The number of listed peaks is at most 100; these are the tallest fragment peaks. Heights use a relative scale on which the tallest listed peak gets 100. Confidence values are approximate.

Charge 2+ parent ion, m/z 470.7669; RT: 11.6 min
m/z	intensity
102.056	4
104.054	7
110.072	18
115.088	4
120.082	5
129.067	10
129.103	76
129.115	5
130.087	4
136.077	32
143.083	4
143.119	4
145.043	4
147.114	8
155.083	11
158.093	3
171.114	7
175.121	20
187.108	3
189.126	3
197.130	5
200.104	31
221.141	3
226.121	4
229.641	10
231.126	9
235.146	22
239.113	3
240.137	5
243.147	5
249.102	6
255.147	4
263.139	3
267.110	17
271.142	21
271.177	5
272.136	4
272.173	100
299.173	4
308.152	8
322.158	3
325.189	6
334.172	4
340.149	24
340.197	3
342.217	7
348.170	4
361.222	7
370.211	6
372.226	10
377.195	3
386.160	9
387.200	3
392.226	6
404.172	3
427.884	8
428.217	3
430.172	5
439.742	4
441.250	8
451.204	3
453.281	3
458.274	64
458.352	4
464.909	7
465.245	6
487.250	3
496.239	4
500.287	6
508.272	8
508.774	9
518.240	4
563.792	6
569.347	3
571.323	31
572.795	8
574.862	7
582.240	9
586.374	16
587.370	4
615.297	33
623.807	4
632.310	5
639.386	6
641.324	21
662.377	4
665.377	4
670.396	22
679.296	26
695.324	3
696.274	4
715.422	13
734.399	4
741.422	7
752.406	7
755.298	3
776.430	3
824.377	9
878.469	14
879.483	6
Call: AGAAVAIDPR
Reliability: confident
Mods: none
Chemical formula: C40H69N13O13
Theoretical neutral mass: 939.5138 Da
Error: +5.8 ppm
Matched intensity: 28%
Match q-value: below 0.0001
Organism: Acididesulfobacillus acetoxydans
Observed mass: 939.519 Da
Annotated peaks:
- b2, 129.07
- imm R, 129.12
- y1-NH3, 158.09
- y1, 175.12
- b3, 200.10
- a4, 243.15
- y2-NH3, 255.15
- b4, 271.14
- y2, 272.17
- internal GAAV, 299.17
- a5, 342.22
- b5, 370.21
- y3, 387.20
- b6, 441.25
- y4, 500.29
- y5, 571.32
- y6, 670.40
Likely interfering peptide: KHEHYEKPSVR [z=3] - y3 361.22, y4 458.27, y5 586.37, b6 824.38

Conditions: Biological source: Acididesulfobacillus acetoxydans. Digest: trypsin. Run on Orbitrap Exploris 480, fragmented with HCD.